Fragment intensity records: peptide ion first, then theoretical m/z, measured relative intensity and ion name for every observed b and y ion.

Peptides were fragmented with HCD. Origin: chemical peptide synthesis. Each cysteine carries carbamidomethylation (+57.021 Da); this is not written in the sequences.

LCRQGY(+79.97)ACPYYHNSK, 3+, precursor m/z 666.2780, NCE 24
147.113 4 y1
234.145 4 y2
274.122 2 b2
324.659 2 y5²⁺
348.188 8 y3
429.670 11 b6²⁺
430.223 3 b3
454.717 76 y7²⁺
465.189 15 b7²⁺
485.247 15 y4
534.732 16 y8²⁺
545.204 44 b8²⁺
558.282 3 b4
570.251 3 y9²⁺
593.730 3 b9²⁺
615.303 3 b5
648.310 29 y5
675.262 9 b10²⁺
720.276 3 y11²⁺
756.794 4 b11²⁺
811.373 14 y6
825.323 7 b12²⁺
858.333 9 b6
862.356 8 y13²⁺
882.345 7 b13²⁺
908.426 100 y7
925.861 4 b14²⁺
929.370 33 b7
942.371 7 y14²⁺
1068.457 5 y8
1089.401 40 b8
1139.494 3 y9

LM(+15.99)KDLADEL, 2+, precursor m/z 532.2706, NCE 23
132.102 26 y1
261.127 11 b2
261.145 8 y2
344.689 1 b6²⁺
376.171 10 y3
389.222 2 b3
402.202 18 b7²⁺
447.209 6 y4
466.723 100 b8²⁺
475.729 6 y8²⁺
504.249 5 b4
560.293 2 y5
617.333 13 b5
675.320 2 y6
688.370 23 b6
803.397 62 b7
932.439 36 b8
950.450 18 y8

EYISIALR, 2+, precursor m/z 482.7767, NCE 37
175.119 28 y1
288.203 5 y2
293.113 11 b2
359.240 29 y3
472.324 23 y4
559.356 100 y5
672.440 41 y6
835.504 2 y7

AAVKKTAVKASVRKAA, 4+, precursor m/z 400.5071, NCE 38
143.081 37 b2
145.097 14 y3²⁺
161.092 6 y2
223.148 1 y4²⁺
242.150 2 b3
272.682 1 y5²⁺
289.187 11 y3
316.198 12 y6²⁺
351.716 19 y7²⁺
370.245 4 b4
385.250 2 b8²⁺
410.594 2 y12³⁺
415.764 38 y8²⁺
445.288 10 y4
449.298 2 b9²⁺
453.293 10 y13³⁺
465.298 11 y9²⁺
486.316 4 y14³⁺
498.340 2 b5
500.817 9 y10²⁺
509.995 2 y15³⁺
544.357 13 y5
551.341 22 y11²⁺
599.388 8 b6
615.388 25 y12²⁺
631.389 71 y6
670.425 7 b7
679.436 9 y13²⁺
702.426 100 y7
769.493 2 b8
830.521 35 y8
929.589 11 y9
1000.626 10 y10
1101.674 10 y11

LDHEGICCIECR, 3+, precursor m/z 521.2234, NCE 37
175.119 28 y1
229.118 2 b2
333.166 2 b6²⁺
335.150 61 y2
366.177 18 b3
369.157 2 y5²⁺
449.172 2 y6²⁺
464.192 100 y3
495.220 19 b4
534.225 9 y8²⁺
552.241 54 b5
577.276 67 y4
665.325 44 b6
737.307 61 y5
825.356 14 b7
897.338 11 y6
985.387 4 b8
1196.486 2 y9

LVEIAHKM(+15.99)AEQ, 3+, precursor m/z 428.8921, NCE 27
147.076 18 y1
213.160 35 b2
276.119 2 y2
342.202 9 b3
380.176 7 y6²⁺
415.695 18 y7²⁺
472.237 18 y8²⁺
494.192 2 y4
536.758 100 y9²⁺
569.800 6 b10²⁺
586.292 80 y10²⁺
622.286 9 y5
759.345 12 y6
830.383 15 y7
943.467 3 y8

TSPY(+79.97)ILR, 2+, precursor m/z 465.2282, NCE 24
189.087 10 b2
371.188 100 y5²⁺
414.704 8 y6²⁺
644.317 2 y4
741.370 32 y5
828.402 1 y6

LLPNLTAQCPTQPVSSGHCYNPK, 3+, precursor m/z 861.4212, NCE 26
227.175 5 b2
244.166 4 y2
358.208 1 y3
438.271 2 b4
525.227 2 y9²⁺
551.355 2 b5
623.288 18 y11²⁺
652.403 1 b6
681.302 2 y5
687.317 2 y12²⁺
786.367 100 y14²⁺
818.361 2 y6
866.383 19 y15²⁺
875.383 4 y7
930.412 9 y16²⁺
962.415 4 y8
965.930 19 y17²⁺
1016.454 25 y18²⁺
1049.447 9 y9
1072.996 11 y19²⁺
1130.018 5 y20²⁺
1148.515 2 y10
1170.049 2 b21²⁺
1178.544 21 y21²⁺
1245.568 24 y11
1571.727 4 y14

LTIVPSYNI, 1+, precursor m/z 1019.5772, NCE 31
215.139 14 b2
246.145 9 y2
328.223 16 b3
409.208 9 y3
427.292 8 b4
593.293 100 y5
692.361 10 y6

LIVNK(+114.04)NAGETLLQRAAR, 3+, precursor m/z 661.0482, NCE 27
175.119 2 y1
227.175 27 b2
326.244 4 b3
440.287 1 b4
464.788 3 y8²⁺
557.820 9 y10²⁺
593.339 11 y11²⁺
650.360 33 y12²⁺
682.425 2 b5
771.429 21 y13²⁺
828.450 66 y14²⁺
877.985 100 y15²⁺
934.527 4 y16²⁺

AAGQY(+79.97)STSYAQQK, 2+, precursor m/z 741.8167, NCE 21
143.081 4 b2
147.113 6 y1
200.103 1 b3
275.171 10 y2
328.162 12 b4
403.230 10 y3
474.267 19 y4
571.191 17 b5
637.330 12 y5
642.269 16 y10²⁺
658.223 5 b6
670.780 100 y11²⁺
706.298 15 y12²⁺
724.362 15 y6
759.271 6 b7
825.410 10 y7
846.303 5 b8
912.442 25 y8
1009.366 8 b9
1080.403 7 b10
1155.472 25 y9
1208.462 7 b11
1336.521 5 b12
1340.552 2 y11

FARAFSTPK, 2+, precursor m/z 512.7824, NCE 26
147.113 8 y1
219.113 2 b2
244.166 100 y2
345.213 5 y3
375.214 4 b3
403.730 2 y7²⁺
432.245 2 y4
446.251 2 b4
593.319 8 b5
650.351 4 y6
680.352 7 b6
781.399 96 b7